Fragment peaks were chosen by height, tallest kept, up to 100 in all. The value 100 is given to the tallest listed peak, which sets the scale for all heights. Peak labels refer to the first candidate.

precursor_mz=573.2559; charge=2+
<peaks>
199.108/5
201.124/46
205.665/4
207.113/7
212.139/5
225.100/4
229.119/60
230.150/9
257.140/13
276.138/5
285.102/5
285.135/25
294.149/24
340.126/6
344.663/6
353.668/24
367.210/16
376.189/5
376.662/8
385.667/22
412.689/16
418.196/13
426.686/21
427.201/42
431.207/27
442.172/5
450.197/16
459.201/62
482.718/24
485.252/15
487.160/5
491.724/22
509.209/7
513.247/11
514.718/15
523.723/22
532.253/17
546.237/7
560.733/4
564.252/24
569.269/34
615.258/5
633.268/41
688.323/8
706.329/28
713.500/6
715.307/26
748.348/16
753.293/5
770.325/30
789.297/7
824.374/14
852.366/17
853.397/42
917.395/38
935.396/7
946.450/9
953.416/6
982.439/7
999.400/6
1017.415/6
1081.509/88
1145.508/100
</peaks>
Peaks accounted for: 294.15 y2 +M(+15.99)K, 431.21 y3 +H, 546.24 y4 +D, 633.27 y5 +S, 770.33 y6 +H, 385.67 y6^2, 917.40 y7 +F, 459.20 y7^2, 523.72 y8^2 +E, 229.12 b2 +VE, 376.19 b3 +F, 513.25 b4 +H, 715.31 b6 +SD, 852.37 b7 +H, 426.69 b7^2, 999.40 b8 +M(+15.99), 230.15 y2-CH4SO, 276.14 y2-H2O, 367.21 y3-CH4SO, 569.27 y5-CH4SO, 615.26 y5-H2O, 706.33 y6-CH4SO, 753.29 y6-NH3, 353.67 y6-CH4SO^2, 376.66 y6-H2O^2, 853.40 y7-CH4SO, 427.20 y7-CH4SO^2, 450.20 y7-H2O^2, 982.44 y8-CH4SO, 491.72 y8-CH4SO^2, 514.72 y8-H2O^2, 935.40 b8-CH4SO, 201.12 a2, 485.25 a4, 824.37 a7, 564.25 prec-H2O^2, 1145.51 prec, 225.10 internal HS, 257.14 internal FH-CO, 285.10 internal HM(+15.99), 285.14 internal FH, 340.13 internal HSD, 487.16 internal SDHM(+15.99)
Peptide call: VEFHSDHM(+15.99)K, probability 99%
Modifications: oxidation on M8
Monoisotopic mass: 1144.4971 Da
Intensity explained: 79%
Bonds covered: 8 of 8
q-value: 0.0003
Protein's organism: Saccharomyces cerevisiae
Peptide ends: one end was not made by the enzyme

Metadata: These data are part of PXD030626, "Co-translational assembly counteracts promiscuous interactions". Sample organism: Saccharomyces cerevisiae. Sample details: material: affinity pull-down eluate. Proteolytic enzyme: trypsin. Acquisition instrument: Orbitrap Fusion Lumos. The software merged each recognised isotope cluster into one peak at charge 1.